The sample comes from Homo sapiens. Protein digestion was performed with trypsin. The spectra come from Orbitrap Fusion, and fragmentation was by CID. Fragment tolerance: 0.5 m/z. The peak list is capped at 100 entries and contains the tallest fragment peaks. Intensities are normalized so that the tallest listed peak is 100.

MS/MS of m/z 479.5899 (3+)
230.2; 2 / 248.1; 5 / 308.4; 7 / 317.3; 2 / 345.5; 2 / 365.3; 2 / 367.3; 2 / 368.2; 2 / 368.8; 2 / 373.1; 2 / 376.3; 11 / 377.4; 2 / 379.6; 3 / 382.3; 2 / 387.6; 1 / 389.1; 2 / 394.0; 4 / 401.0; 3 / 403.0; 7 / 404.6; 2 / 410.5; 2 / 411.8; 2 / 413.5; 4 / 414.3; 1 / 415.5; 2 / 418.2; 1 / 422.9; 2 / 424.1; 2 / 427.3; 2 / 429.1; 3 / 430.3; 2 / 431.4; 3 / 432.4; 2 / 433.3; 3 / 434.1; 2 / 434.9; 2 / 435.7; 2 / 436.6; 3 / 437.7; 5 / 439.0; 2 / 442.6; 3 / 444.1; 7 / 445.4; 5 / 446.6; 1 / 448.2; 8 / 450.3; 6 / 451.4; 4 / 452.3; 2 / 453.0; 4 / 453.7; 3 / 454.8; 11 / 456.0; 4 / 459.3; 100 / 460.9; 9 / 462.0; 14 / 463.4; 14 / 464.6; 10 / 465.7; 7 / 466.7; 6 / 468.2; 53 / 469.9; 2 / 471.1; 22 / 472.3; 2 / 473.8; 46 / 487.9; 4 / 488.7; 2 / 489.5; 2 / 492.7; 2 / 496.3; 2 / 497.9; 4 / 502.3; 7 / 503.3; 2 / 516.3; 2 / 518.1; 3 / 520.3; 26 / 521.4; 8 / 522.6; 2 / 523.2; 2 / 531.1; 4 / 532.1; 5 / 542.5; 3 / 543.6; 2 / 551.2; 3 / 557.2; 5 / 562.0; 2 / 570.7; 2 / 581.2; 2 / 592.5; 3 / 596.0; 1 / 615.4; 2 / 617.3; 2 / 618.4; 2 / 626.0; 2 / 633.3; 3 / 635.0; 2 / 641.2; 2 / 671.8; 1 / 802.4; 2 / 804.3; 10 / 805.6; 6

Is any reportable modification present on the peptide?
Yes. The peptide carries the following: a TMT 6/10/11-plex tag on the N-terminus, carbamidomethylation on C3 and a TMT 6/10/11-plex tag on K10.

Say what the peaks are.
- y1+ +K(+229.16), 376.3
- y2+ +S, 463.4
- y3+ +G, 520.3
- b6+, 804.3
- b7++ +L, 459.3
- precursor-H2O+++, 473.8
- y1+ 13C, 377.4
- y3+ 13C, 521.4

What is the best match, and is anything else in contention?
(+229.16)-AGC(+57.02)DGNLGSK(+229.16)
Probability: 95%

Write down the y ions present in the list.
y1, y2 and y3.

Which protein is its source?
A disintegrin and metalloproteinase with thrombospondin motifs 15 (ADAMTS15, Q8TE58), residues 657 to 666.

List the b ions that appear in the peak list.
b6 and b7.

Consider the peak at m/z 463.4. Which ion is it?
m/z 463.4 is due to y2+, that is, the last 2 residues (SK), charge 1+.